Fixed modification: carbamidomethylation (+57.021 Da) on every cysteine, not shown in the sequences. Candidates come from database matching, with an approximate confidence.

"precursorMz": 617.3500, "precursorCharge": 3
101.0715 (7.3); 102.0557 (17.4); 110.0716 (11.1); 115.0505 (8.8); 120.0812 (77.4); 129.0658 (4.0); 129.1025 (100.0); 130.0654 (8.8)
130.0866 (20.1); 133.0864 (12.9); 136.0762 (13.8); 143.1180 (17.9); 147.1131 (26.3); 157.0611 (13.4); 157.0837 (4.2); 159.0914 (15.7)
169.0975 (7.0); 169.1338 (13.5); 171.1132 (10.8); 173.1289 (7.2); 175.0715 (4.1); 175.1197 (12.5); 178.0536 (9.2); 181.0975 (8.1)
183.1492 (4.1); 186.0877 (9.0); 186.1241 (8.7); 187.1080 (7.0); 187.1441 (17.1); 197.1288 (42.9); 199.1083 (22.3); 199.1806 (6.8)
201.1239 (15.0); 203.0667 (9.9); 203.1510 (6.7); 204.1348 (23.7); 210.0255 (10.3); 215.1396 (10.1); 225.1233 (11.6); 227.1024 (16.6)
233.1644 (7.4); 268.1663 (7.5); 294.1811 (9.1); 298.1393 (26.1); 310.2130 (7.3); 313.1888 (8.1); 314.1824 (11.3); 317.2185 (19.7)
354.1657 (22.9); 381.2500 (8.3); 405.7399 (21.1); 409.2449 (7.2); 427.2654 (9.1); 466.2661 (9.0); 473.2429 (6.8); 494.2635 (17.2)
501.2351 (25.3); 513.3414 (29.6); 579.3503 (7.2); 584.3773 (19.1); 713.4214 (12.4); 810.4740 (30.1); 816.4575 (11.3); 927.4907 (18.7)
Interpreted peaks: 147.11 [y1], 204.13 [y2], 317.22 [y3], 513.34 [y5], 584.38 [y6], 713.42 [y7], 810.47 [y8], 405.74 [y8++], 225.12 [b2], 354.17 [b3], 501.24 [b4], 927.49 [b8], 129.10 [y1-H2O], 130.09 [y1-NH3], 186.12 [y2-H2O], 187.11 [y2-NH3], 197.13 [a2], 473.24 [a4], 143.12 [int IG-CO], 169.10 [int AP], 171.11 [int IG], 186.09 [int GQ], 199.11 [int PE-CO], 227.10 [int PE], 268.17 [int APV], 298.14 [int PEA], 310.21 [int PVI], 314.18 [int KGQ], 381.25 [int APVI], 427.27 [int LKGQ], 494.26 [int PEAPV], 101.07 [immonium Q], 102.06 [immonium E], 120.08 [immonium F]
Top candidate: (pyro)-QIEFLKGQLPEAPVIGK - near certain
Elemental formula: C87H140N20O24; Theoretical neutral mass: 1849.0349 Da; Precursor error: -3.7 ppm; Explained intensity: 72%; Cleavages seen: 11 of 16; Protein: Double-stranded RNA-specific adenosine deaminase (ADAR, P55265); Taxon: Homo sapiens; Neutral mass: 1849.028 Da; Residues whose order the peaks leave open: Q1-I2, L5-Q8, P13-V14

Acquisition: The analysed material came from Homo sapiens. Recorded for this sample: material: peripheral blood mononuclear cells; treatment: inflammatory stimulation plus dexamethasone; extract: nuclear proteins; method: Q Exactive LC-MS/MS. Protein cleavage by trypsin. Fragmentation type: HCD.